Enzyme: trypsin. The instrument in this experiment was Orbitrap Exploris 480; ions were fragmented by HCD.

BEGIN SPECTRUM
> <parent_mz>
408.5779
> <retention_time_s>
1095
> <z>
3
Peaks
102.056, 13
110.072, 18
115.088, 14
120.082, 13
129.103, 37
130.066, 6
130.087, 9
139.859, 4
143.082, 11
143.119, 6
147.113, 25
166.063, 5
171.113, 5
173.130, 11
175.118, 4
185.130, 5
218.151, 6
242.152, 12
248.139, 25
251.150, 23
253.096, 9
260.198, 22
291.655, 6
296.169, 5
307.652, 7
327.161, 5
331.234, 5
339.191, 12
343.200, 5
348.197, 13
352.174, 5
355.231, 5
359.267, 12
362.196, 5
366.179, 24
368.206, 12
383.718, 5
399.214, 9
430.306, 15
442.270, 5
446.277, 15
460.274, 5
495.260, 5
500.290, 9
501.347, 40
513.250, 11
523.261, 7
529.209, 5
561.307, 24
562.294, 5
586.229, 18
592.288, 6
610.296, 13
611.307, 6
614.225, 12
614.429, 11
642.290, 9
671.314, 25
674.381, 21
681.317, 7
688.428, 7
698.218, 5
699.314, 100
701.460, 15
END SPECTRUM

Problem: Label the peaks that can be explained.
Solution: y5 = 501.35, y1-H2O = 129.10, y1 = 147.11, y2 = 260.20, immonium H = 110.07, y4 = 430.31, y7 = 701.46, b6 = 610.30, int. AAV = 242.15, y3 = 359.27, y6 = 614.43, y1-NH3 = 130.09, b5 = 523.26, b6-H2O = 592.29, b7(2+) = 362.20, int. AASL = 343.20

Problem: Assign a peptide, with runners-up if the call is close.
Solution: HKDAASLAAVLK
Confidence: confident